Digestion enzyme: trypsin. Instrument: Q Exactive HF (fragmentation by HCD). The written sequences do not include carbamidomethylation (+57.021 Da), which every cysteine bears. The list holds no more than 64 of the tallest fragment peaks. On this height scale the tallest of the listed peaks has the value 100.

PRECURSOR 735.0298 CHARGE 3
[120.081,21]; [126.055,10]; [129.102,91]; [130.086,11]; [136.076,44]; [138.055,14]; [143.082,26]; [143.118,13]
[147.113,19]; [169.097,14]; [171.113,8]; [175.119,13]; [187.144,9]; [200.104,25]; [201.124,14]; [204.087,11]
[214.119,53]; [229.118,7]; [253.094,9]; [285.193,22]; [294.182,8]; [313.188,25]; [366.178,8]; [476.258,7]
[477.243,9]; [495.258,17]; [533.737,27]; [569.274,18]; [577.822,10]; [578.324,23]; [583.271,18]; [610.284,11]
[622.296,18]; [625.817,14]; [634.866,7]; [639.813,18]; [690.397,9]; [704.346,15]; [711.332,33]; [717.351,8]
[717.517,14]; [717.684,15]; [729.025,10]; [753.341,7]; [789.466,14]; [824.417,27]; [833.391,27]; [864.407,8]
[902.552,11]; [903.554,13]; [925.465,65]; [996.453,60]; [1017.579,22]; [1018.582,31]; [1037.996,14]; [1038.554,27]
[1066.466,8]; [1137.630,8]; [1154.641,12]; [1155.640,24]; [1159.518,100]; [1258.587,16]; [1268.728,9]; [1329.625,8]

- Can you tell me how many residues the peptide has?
  A total of 21 residues.

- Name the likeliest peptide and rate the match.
  1) KSSGSSSDKSDVITLTDSNFK: 99%

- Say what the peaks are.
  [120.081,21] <immonium F>; [126.055,10] <none>; [129.102,91] <y1-H2O>; [130.086,11] <y1-NH3>; [136.076,44] <none>; [138.055,14] <none>; [143.082,26] <b3-H2O^2+>; [143.118,13] <none>
[147.113,19] <y1>; [169.097,14] <none>; [171.113,8] <none>; [175.119,13] <none>; [187.144,9] <none>; [200.104,25] <none>; [201.124,14] <none>; [204.087,11] <none>
[214.119,53] <none>; [229.118,7] <none>; [253.094,9] <none>; [285.193,22] <none>; [294.182,8] <y2>; [313.188,25] <none>; [366.178,8] <none>; [476.258,7] <none>
[477.243,9] <y4-H2O>; [495.258,17] <y4>; [533.737,27] <b11^2+>; [569.274,18] <none>; [577.822,10] <none>; [578.324,23] <none>; [583.271,18] <b12^2+>; [610.284,11] <y5>
[622.296,18] <none>; [625.817,14] <none>; [634.866,7] <none>; [639.813,18] <b13^2+>; [690.397,9] <none>; [704.346,15] <none>; [711.332,33] <y6>; [717.351,8] <none>
[717.517,14] <none>; [717.684,15] <none>; [729.025,10] <parent-H2O^3+>; [753.341,7] <none>; [789.466,14] <none>; [824.417,27] <y7>; [833.391,27] <none>; [864.407,8] <b9>
[902.552,11] <none>; [903.554,13] <none>; [925.465,65] <y8>; [996.453,60] <none>; [1017.579,22] <none>; [1018.582,31] <none>; [1037.996,14] <y20^2+>; [1038.554,27] <y9>
[1066.466,8] <b11>; [1137.630,8] <none>; [1154.641,12] <none>; [1155.640,24] <none>; [1159.518,100] <none>; [1258.587,16] <none>; [1268.728,9] <none>; [1329.625,8] <none>

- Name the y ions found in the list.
  y1, y2, y4, y5, y6, y7, y8, y9 and y20.

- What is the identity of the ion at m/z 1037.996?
  m/z 1037.996 is due to y20^2+, that is, the last 20 residues (SSGSSSDKSDVITLTDSNFK), charge 2+.